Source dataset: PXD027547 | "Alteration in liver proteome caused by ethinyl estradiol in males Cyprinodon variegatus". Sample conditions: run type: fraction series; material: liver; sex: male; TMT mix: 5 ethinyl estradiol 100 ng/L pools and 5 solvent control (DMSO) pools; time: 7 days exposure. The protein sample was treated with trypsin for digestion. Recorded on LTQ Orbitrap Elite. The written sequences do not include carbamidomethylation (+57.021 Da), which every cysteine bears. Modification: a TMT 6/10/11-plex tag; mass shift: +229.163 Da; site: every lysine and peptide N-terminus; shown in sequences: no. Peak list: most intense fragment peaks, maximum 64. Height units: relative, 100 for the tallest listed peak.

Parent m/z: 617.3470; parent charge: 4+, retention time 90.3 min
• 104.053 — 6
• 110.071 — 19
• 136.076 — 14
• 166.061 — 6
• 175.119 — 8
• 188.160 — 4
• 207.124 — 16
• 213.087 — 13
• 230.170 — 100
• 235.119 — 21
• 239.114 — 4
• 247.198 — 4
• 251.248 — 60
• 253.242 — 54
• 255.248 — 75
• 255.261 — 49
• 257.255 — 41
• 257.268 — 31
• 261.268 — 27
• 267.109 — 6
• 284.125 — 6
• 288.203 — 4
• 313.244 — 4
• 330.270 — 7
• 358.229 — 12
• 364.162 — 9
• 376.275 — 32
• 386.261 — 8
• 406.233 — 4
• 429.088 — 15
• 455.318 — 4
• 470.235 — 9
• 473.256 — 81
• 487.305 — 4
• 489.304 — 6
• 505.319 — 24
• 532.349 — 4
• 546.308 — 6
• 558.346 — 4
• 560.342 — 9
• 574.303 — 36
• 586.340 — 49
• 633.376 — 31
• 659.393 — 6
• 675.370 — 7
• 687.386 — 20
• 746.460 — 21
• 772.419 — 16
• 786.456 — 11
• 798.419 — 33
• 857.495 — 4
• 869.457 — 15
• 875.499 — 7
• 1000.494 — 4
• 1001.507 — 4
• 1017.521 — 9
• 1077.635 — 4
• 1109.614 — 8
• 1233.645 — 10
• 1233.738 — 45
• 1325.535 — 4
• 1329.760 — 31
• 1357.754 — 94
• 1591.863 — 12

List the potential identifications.
QDLPDAMKPHEIQEK
Estimated confidence: 99%
Alternatives: none

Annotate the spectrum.
104.053 -> imm M | 110.071 -> imm H | 230.170 -> cleaved tag | 284.125 -> int. PDA | 358.229 -> b1 | 364.162 -> int. PHE | 376.275 -> y1 | 473.256 -> b2 | 487.305 -> y2-H2O | 505.319 -> y2 | 546.308 -> y7-H2O^2 | 558.346 -> a3 | 560.342 -> int. AMK | 574.303 -> b11^3 | 586.340 -> b3 | 633.376 -> y3 | 675.370 -> int. DAMK | 746.460 -> y4 | 772.419 -> int. PDAMK | 798.419 -> b5 | 857.495 -> y5-H2O | 869.457 -> b6 | 875.499 -> y5 | 1000.494 -> b7 | 1109.614 -> y7 | 1329.760 -> a8 | 1357.754 -> b8 | 1591.863 -> b10